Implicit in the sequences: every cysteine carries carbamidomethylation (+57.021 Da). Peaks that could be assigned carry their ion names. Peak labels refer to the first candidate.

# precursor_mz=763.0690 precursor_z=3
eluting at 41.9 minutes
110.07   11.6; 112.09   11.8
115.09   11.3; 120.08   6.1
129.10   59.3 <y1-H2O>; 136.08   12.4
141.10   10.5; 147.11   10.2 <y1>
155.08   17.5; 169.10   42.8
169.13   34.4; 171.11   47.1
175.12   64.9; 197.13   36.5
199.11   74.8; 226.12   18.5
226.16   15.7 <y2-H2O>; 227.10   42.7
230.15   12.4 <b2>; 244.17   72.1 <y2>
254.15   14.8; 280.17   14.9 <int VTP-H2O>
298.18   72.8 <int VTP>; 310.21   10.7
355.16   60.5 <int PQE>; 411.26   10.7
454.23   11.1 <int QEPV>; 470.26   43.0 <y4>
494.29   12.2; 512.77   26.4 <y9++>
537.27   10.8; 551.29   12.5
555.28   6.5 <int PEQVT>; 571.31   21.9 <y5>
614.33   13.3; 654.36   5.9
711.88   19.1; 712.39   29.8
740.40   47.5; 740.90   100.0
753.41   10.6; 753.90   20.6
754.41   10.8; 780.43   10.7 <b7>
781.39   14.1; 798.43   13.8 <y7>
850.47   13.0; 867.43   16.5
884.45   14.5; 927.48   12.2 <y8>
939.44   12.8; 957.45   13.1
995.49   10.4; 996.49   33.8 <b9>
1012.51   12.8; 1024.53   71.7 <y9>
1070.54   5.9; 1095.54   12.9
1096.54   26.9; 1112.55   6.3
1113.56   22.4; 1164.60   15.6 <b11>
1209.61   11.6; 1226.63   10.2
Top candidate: TKPQEPVSEPAVPEQVTPEPK
How sure: confident
Competing matches: n/a
Theoretical neutral mass: 2286.1743 Da; Error: +4.7 ppm; Share of listed intensity explained: 37%; Bond coverage: 11 of 20; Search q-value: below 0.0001; Neutral mass: 2286.185 Da

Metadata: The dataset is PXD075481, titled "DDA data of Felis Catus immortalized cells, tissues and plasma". organism=Felis catus. Sample conditions: material: brain tissue; health: healthy. enzyme=trypsin. Fragmentation: HCD; instrument: Q Exactive HF.